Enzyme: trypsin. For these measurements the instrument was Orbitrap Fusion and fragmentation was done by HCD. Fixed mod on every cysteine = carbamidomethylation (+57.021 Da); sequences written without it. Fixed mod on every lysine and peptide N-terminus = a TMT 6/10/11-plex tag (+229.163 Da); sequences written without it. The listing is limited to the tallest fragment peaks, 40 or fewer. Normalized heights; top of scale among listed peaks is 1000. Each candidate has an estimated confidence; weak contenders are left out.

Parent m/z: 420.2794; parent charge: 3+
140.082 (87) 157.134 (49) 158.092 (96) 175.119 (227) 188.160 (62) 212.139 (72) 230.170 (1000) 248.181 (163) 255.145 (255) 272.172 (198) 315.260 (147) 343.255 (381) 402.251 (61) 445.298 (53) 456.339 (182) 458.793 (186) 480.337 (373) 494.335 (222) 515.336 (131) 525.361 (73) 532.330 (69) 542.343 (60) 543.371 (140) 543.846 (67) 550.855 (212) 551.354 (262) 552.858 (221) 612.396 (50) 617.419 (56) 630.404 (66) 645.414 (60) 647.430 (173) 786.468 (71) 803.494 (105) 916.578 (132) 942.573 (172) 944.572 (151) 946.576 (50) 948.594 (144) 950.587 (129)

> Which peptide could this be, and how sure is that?
#1 LLSSKPR (very strong, 99%)

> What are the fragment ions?
175.119 -> y(1), 272.172 -> y(2), 803.494 -> y(5), 402.251 -> y(5)^2, 916.578 -> y(6), 458.793 -> y(6)^2, 343.255 -> b(1), 456.339 -> b(2), 543.371 -> b(3), 630.404 -> b(4), 494.335 -> b(5)^2, 158.092 -> y(1)-NH3, 255.145 -> y(2)-NH3, 786.468 -> y(5)-NH3, 525.361 -> b(3)-H2O, 612.396 -> b(4)-H2O, 315.260 -> a(1), 445.298 -> internal-SK, 532.330 -> internal-SSK, 645.414 -> internal-LSSK, 230.170 -> tag ion

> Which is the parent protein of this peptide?
Interferon-induced, double-stranded RNA-activated protein kinase (Eif2ak2, Q63184), residues 480 to 486.

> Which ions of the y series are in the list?
y1, y2, y5 and y6.

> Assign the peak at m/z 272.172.
The ion y(2) accounts for m/z 272.172: the last 2 residues (PR), charge 1+.

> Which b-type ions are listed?
b1, b2, b3, b4 and b5.